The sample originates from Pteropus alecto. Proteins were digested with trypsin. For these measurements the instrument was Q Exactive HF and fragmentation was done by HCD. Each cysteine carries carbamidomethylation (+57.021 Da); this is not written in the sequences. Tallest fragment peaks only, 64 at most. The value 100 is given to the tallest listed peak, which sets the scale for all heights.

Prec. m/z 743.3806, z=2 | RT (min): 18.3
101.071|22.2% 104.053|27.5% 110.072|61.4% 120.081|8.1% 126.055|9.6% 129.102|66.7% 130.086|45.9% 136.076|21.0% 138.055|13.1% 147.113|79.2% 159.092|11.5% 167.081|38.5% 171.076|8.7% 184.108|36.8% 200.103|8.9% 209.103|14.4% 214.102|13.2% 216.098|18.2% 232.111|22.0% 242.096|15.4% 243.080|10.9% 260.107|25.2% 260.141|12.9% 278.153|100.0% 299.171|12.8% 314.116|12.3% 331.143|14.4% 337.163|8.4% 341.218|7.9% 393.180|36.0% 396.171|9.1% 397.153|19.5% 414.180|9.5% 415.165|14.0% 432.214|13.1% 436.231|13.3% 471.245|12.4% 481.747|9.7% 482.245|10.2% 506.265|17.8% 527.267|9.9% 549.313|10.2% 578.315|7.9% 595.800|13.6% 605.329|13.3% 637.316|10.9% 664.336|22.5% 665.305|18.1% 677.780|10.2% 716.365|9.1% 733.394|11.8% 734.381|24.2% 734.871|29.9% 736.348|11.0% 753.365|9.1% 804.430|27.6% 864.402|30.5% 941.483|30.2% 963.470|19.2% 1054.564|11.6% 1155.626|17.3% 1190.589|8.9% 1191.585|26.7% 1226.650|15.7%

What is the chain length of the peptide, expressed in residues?
13 amino acid residues.

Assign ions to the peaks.
| m/z | ion |
|---|---|
| 101.07 | a1 |
| 104.05 | imm M |
| 110.07 | imm H |
| 129.10 | y1-H2O |
| 130.09 | y1-NH3 |
| 147.11 | y1 |
| 200.10 | internal-AQ |
| 209.10 | internal-HA |
| 232.11 | a2 |
| 242.10 | b2-H2O |
| 243.08 | b2-NH3 |
| 260.11 | b2 |
| 260.14 | y2-H2O |
| 278.15 | y2 |
| 299.17 | internal-AQV |
| 314.12 | b3-NH3 |
| 331.14 | b3 |
| 337.16 | internal-HAQ |
| 341.22 | internal-QVI |
| 393.18 | y3 |
| 414.18 | b4-H2O |
| 415.17 | b4-NH3 |
| 432.21 | b8-H2O 2+ |
| 436.23 | internal-HAQV |
| 471.25 | y8 2+ |
| 481.75 | b9-H2O 2+ |
| 482.25 | b9-NH3 2+ |
| 506.27 | y4 |
| 527.27 | b5-H2O |
| 578.32 | y10 2+ |
| 595.80 | b11-H2O 2+ |
| 605.33 | y5 |
| 664.34 | b6-H2O |
| 665.31 | b6-NH3 |
| 716.37 | y6-NH3 |
| 733.39 | y6 |
| 734.38 | parent-H2O 2+ |
| 734.87 | parent-NH3 2+ |
| 736.35 | b7-NH3 |
| 753.37 | b7 |
| 804.43 | y7 |
| 864.40 | b8-NH3 |
| 941.48 | y8 |
| 963.47 | b9-NH3 |
| 1054.56 | y9 |
| 1155.63 | y10 |
| 1190.59 | b11-H2O |
| 1191.59 | b11-NH3 |
| 1226.65 | y11 |

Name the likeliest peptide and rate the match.
QMATLHAQVIDMK - very high

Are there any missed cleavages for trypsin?
Count: 0.

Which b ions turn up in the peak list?
b2, b3 and b7.

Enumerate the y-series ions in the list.
y1, y2, y3, y4, y5, y6, y7, y8, y9, y10 and y11.